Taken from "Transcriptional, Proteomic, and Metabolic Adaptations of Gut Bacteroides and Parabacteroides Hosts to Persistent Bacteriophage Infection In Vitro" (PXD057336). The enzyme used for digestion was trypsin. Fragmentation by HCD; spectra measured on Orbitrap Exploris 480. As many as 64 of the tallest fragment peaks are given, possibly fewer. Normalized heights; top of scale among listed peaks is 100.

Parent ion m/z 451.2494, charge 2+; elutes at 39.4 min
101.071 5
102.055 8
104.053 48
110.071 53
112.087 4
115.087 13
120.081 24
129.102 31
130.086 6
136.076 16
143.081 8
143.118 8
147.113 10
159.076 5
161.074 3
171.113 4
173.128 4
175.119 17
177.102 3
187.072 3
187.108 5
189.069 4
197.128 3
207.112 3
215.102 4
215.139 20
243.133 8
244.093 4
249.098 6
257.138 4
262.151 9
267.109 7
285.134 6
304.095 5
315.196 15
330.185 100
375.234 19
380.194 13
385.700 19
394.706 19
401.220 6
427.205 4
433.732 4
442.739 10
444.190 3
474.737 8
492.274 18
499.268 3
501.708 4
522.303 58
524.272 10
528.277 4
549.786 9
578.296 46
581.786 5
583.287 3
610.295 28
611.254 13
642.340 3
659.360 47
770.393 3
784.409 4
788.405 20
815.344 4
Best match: IEHFISR, probability 99%
PTMs: none; Precursor error: +2.8 ppm; Matched intensity: 55%; Cleavages seen: 6 of 6; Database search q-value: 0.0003; Observed mass: 900.484 Da; Order taken from the database: none
Peaks accounted for: immonium E at 102.055, immonium H at 110.071, immonium R-NH3 at 112.087, immonium F at 120.081, y1 at 175.119, a2 at 215.139, b2 at 243.133, int(EH-H2O) at 249.098, int(HF-CO) at 257.138, y2 at 262.151, int(EH) at 267.109, int(HF) at 285.134, y5²⁺ at 330.185, y3 at 375.234, b3 at 380.194, y6-H2O²⁺ at 385.700, y6²⁺ at 394.706, precursor-NH3²⁺ at 442.739, y4 at 522.303, y5-NH3 at 642.340, y5 at 659.360, y6-H2O at 770.393, y6 at 788.405